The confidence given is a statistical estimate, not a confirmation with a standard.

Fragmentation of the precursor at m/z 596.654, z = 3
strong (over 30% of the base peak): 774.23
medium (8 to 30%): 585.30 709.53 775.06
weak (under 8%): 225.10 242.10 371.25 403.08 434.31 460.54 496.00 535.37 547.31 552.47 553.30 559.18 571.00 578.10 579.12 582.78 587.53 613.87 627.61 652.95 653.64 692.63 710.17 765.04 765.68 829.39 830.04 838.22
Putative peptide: LQELNSIADRLTAMGR (99%)
Mods: none
Molecular formula: C74H130N24O25S
Theoretical neutral mass: 1786.9360 Da
Share of listed intensity explained: 64%
Backbone bonds with an ion: 8 of 15
Measured neutral mass: 1786.940 Da
Residues whose order the peaks leave open: N5-S6, A8-D9, R10-L11, T12-R16
Interpreted peaks: 535.37 (y5), 403.08 (y7^2), 496.00 (y9^2), 552.47 (y10^2), 652.95 (y12^2), 709.53 (y13^2), 774.23 (y14^2), 838.22 (y15^2), 559.18 (y15^3), 242.10 (b2), 765.04 (y14-H2O^2)

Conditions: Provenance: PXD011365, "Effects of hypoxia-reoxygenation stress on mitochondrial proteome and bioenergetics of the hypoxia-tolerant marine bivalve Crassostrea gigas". Species: Magallana gigas. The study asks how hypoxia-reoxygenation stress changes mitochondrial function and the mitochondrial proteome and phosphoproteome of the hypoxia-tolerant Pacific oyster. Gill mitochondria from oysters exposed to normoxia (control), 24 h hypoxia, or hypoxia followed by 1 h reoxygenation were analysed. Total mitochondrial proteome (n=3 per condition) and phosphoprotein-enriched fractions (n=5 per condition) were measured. Sample details: material: gill mitochondria. Proteolytic enzyme: trypsin. Peptide fragmentation: CID. Fragment tolerance: 0.5 m/z.